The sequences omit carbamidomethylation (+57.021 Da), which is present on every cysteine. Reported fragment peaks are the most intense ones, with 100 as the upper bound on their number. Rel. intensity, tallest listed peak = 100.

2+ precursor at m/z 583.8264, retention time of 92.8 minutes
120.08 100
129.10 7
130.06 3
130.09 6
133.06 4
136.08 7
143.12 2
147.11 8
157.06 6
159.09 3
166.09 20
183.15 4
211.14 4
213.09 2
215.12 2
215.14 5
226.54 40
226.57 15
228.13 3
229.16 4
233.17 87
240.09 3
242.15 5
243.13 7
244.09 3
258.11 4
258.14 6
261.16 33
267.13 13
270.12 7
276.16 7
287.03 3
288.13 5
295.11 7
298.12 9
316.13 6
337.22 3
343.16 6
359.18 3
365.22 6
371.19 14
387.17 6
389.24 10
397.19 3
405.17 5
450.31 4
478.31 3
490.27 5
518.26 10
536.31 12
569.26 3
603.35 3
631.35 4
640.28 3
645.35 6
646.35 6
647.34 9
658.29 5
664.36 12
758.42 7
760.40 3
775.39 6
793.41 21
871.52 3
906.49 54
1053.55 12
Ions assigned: 147.11 = y1, 276.16 = y2, 389.24 = y3, 536.31 = y4, 664.36 = y5, 793.41 = y6, 906.49 = y7, 1053.55 = y8, 261.16 = b2, 631.35 = b5, 129.10 = y1-H2O, 130.09 = y1-NH3, 258.14 = y2-H2O, 646.35 = y5-H2O, 647.34 = y5-NH3, 775.39 = y6-H2O, 760.40 = b6-H2O, 233.17 = a2, 603.35 = a5, 215.14 = int. LE-CO, 243.13 = int. LE, 258.11 = int. EQ, 371.19 = int. LEQ, 387.17 = int. EQF-H2O, 405.17 = int. EQF, 518.26 = int. FLEQ, 120.08 = imm(F)
Plausible peptides:
#1 LFLEQFLEK, very high
Mods: none
Chemical formula: C57H87N11O15
Calculated mass: 1165.6383 Da
Error: -0.1 ppm
Cleavages seen: 8 of 8
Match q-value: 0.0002

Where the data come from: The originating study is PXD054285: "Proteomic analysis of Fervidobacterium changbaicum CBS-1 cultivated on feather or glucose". Sample: Fervidobacterium changbaicum. Sample conditions: strain: CBS-1; genome: CP026721. Digestion of the proteins employed trypsin. The instrument in this experiment was Orbitrap Exploris 480.